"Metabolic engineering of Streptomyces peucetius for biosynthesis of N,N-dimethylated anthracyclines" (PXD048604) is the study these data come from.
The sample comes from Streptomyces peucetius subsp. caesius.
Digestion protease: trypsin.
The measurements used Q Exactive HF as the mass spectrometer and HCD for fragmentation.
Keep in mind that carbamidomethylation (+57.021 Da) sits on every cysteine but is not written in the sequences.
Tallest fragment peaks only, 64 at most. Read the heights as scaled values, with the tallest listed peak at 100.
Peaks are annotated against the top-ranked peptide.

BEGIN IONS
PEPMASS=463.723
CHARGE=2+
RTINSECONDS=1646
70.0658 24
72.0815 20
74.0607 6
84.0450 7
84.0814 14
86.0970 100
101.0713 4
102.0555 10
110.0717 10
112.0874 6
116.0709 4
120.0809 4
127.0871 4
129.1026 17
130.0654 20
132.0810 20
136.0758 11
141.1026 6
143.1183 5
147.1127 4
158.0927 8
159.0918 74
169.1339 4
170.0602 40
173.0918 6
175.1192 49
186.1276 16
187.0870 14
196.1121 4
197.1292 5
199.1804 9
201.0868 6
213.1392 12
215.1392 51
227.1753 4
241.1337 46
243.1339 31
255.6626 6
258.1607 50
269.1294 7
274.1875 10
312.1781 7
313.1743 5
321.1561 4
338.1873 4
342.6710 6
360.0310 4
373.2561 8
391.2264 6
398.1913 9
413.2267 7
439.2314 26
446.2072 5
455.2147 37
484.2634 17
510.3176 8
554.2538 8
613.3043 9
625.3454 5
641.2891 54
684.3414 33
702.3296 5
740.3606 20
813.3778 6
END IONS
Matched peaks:
72.0815	imm(V)
74.0607	imm(T)
112.0874	imm(R-NH3)
136.0758	imm(Y)
158.0927	y1-NH3+
159.0918	imm(W)
175.1192	y1+
258.1607	a2+
321.1561	y2-NH3+
338.1873	y2+
439.2314	y3+
455.2147	precursor-NH3++
554.2538	y4+
641.2891	y5+
740.3606	y6+
Shortlist:
* WVSDTYR (confidence 0.99)
Theoretical neutral mass: 925.4294 Da; Explained intensity: 36%; Bonds covered: 6 of 6; Protein: Ribonuclease J (rnj, A0ABY6IG02); Residues the ladder does not order: none